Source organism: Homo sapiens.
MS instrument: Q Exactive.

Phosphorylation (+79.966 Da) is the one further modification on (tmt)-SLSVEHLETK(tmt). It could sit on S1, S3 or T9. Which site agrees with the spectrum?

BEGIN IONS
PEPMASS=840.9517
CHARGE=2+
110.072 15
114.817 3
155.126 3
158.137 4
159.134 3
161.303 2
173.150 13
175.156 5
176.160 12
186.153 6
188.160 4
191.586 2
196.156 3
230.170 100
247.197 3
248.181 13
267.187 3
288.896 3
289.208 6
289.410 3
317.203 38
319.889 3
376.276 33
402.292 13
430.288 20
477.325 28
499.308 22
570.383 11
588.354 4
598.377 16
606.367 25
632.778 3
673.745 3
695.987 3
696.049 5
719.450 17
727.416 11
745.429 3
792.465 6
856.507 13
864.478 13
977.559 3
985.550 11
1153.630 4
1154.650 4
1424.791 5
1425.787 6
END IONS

What is seen for b1 at 317.203 and b2 at 430.288 fits S3 and does not fit S1. S3 accounts for y2 at 477.325, y3 at 606.367 and y4 at 719.450, which T9 cannot do. The peptide is (tmt)-SLS(ph)VEHLETK(tmt), with the modification on S3.

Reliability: almost certain
Fragment annotation: 376.276 = y1, 477.325 = y2, 606.367 = y3, 719.450 = y4, 856.507 = y5, 985.550 = y6, 317.203 = b1, 430.288 = b2, 588.354 = y3-H2O, 499.308 = b3-H3PO4, 598.377 = b4-H3PO4, 727.416 = b5-H3PO4, 864.478 = b6-H3PO4, 977.559 = b7-H3PO4, 289.208 = a1, 402.292 = a2, 110.072 = immonium H, 230.170 = cleaved tag